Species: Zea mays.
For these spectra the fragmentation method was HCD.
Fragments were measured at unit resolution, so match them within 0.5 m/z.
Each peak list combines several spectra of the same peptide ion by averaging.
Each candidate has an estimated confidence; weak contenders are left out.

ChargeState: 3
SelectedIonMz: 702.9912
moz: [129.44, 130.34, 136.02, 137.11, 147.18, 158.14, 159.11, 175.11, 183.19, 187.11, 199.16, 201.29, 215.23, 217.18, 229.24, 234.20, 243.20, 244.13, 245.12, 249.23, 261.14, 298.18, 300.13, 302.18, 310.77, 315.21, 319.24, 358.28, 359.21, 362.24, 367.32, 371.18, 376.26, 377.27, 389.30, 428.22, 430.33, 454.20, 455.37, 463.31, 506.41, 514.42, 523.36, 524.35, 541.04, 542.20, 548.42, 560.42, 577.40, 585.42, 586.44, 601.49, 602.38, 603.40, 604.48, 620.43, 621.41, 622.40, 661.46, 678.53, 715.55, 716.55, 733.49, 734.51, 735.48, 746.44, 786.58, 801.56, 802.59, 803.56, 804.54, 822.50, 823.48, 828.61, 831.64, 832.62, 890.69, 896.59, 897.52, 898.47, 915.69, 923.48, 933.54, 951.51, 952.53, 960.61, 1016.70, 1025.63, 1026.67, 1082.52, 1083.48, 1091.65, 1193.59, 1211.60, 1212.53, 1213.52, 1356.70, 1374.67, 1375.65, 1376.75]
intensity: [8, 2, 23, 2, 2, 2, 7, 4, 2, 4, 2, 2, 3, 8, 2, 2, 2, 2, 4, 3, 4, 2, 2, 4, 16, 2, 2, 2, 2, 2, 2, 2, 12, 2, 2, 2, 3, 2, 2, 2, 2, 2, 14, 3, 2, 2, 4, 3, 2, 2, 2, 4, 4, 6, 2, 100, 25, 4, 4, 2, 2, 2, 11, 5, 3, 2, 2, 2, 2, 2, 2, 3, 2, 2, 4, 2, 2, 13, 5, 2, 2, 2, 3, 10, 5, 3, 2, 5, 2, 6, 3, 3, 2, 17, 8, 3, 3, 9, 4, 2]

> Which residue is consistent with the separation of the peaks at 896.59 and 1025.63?
Subtraction gives 129.04, which matches the residue mass of glutamate (E) (129.04).

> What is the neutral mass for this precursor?
Applying (m/z − 1.00728) × 3 yields 2105.952 Da.

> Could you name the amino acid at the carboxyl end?
Arginine (R)

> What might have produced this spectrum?
1. KWDFTGSEMEYLPFGSGR (0.99)

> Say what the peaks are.
620.43: y6, 621.41: y6 M+1, 136.02: imm(Y), 1211.60: b10, 310.77: y6++, 523.36: y5, 896.59: y8, 376.26: y4, 733.49: y7, 951.51: b8, 1374.67: b11, 1212.53: b10 M+1, 159.11: imm(W), 1082.52: b9, 603.40: y6-NH3, 897.52: y8 M+1, 734.51: y7 M+1, 1025.63: y9, 952.53: b8 M+1, 1375.65: b11 M+1, 175.11: y1, 661.46: b5-NH3, 524.35: y5 M+1, 933.54: b8-H2O, 1083.48: b9 M+1, 822.50: b7, 215.23: y2-NH3, 560.42: b4-NH3, 430.33: b3, 1356.70: b11-H2O, 1193.59: b10-H2O, 377.27: y4 M+1, 359.21: y4-NH3, 315.21: b2, 506.41: y5-NH3, 358.28: y4-H2O, 604.48: y6-NH3 M+1, 823.48: b7 M+1, 1026.67: y9 M+1

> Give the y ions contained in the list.
y1, y4, y5, y6, y7, y8 and y9.